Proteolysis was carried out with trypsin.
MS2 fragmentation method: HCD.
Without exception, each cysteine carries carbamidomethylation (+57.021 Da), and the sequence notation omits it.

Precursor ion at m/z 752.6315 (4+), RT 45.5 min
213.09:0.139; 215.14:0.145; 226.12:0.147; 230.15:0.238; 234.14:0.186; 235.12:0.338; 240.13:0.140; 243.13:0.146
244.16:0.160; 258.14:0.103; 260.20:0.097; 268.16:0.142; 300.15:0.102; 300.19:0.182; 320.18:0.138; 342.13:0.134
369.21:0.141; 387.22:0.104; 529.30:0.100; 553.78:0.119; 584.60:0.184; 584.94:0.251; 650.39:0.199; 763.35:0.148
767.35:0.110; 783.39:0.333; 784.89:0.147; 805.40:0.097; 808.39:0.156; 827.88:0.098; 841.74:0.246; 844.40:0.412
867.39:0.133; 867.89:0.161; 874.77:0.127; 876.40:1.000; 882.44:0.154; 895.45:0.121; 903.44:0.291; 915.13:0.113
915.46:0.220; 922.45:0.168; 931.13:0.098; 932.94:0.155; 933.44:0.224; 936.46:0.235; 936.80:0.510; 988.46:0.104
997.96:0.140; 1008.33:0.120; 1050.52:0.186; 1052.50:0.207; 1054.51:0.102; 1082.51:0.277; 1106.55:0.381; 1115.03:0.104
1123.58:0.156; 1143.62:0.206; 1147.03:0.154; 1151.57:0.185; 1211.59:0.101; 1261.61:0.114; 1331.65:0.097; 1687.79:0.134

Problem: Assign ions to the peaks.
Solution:
ion	m/z
y2	234.14
internal EGL	300.15
b3	300.19
internal PED	342.13
b4-H2O	369.21
b4	387.22
y14 3+	584.60
y14 3+ iso1	584.94
y12 2+	763.35
y6	767.35
y13 2+	827.88
y14-CH4SO 2+	844.40
y14-H2O 2+	867.39
y14-NH3 2+	867.89
y14 2+	876.40
b23 3+	882.44
y7	895.45
y23 3+	903.44
y15 2+	932.94
y15 2+ iso1	933.44
y24 3+	936.46
y24 3+ iso1	936.80
y16-H2O 2+	988.46
y18-CH4SO 2+	1050.52
y18 2+	1082.51
y19-CH4SO 2+	1115.03
b11	1143.62
y19 2+	1147.03
y21 2+	1261.61
y14-CH4SO	1687.79

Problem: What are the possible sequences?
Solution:
  SLVSVTKEGLELPEDEEEKKKM[+15.9949]EESK (prob. 0.99)